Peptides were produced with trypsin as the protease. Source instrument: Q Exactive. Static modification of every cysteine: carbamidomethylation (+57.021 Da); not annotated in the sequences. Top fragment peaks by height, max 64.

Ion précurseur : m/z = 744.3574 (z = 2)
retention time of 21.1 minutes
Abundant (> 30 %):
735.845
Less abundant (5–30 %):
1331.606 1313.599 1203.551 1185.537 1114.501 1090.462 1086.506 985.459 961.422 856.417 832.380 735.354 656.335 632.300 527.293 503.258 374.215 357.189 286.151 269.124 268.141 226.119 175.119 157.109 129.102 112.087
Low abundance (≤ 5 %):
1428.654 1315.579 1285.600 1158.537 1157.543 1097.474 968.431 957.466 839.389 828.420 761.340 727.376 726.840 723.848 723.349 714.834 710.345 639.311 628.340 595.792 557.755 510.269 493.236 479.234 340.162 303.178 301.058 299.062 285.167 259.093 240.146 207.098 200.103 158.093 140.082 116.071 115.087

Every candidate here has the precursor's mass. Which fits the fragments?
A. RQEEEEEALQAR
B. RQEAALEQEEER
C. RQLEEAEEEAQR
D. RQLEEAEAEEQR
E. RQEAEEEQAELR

C, i.e. RQLEEAEEEAQR. Matches (b and y ions) = 8 for A, 5 for B, 22 for C, 16 for D and 5 for E.

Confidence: very high, 99%
Annotation: 175.119 = y1 | 303.178 = y2 | 374.215 = y3 | 503.258 = y4 | 632.300 = y5 | 761.340 = y6 | 832.380 = y7 | 961.422 = y8 | 1090.462 = y9 | 1203.551 = y10 | 1331.606 = y11 | 285.167 = b2 | 527.293 = b4 | 656.335 = b5 | 727.376 = b6 | 856.417 = b7 | 985.459 = b8 | 493.236 = b8^2 | 1114.501 = b9 | 557.755 = b9^2 | 1185.537 = b10 | 1313.599 = b11 | 157.109 = y1-H2O | 158.093 = y1-NH3 | 286.151 = y2-NH3 | 357.189 = y3-NH3 | 268.141 = b2-NH3 | 510.269 = b4-NH3 | 639.311 = b5-NH3 | 710.345 = b6-NH3 | 839.389 = b7-NH3 | 968.431 = b8-NH3 | 1097.474 = b9-NH3 | 628.340 = a5 | 828.420 = a7 | 957.466 = a8 | 1086.506 = a9 | 1157.543 = a10 | 1285.600 = a11 | 735.354 = precursor-H2O^2 | 735.845 = precursor-NH3^2 | 200.103 = internal AQ | 259.093 = internal EE | 112.087 = R-NH3 immonium | 1158.537 = a10 isotope